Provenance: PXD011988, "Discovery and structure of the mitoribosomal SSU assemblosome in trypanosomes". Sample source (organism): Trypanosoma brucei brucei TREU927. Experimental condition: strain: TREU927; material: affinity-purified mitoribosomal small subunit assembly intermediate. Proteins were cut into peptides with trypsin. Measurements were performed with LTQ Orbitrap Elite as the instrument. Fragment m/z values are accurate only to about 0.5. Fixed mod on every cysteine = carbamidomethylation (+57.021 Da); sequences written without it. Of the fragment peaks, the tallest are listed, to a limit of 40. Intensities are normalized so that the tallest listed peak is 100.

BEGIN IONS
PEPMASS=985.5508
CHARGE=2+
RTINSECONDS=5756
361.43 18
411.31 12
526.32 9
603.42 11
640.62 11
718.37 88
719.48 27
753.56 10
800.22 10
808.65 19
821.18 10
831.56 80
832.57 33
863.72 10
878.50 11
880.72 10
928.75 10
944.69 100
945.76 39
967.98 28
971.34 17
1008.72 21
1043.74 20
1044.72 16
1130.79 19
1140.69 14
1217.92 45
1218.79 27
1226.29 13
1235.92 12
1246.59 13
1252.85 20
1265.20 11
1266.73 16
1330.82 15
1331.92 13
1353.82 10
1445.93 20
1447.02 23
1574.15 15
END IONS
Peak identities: 361.43 (y3), 603.42 (y5), 640.62 (b6), 718.37 (y6), 719.48 (y6 M+1), 753.56 (b7), 831.56 (y7), 832.57 (y7 M+1), 944.69 (y8), 945.76 (y8 M+1), 1008.72 (b10-H2O), 1043.74 (y9), 1044.72 (y9 M+1), 1130.79 (y10), 1217.92 (y11), 1218.79 (y11 M+1), 1235.92 (b12-NH3), 1252.85 (b12), 1330.82 (y12), 1331.92 (y12 M+1), 1445.93 (y13), 1574.15 (y14)
Proposed peptide: AILVQDLSSVIIDELEGR, strong, 90%
PTMs: none
Chemical formula: C86H148N22O30
Calculated monoisotopic mass: 1969.0732 Da
Precursor error: +7.0 ppm
Explained intensity: 73%
Backbone bonds with an ion: 11 of 17
Precursor neutral mass: 1969.087 Da
Order not fixed by the main ion series: A1-V4, E14-L15, E16-R18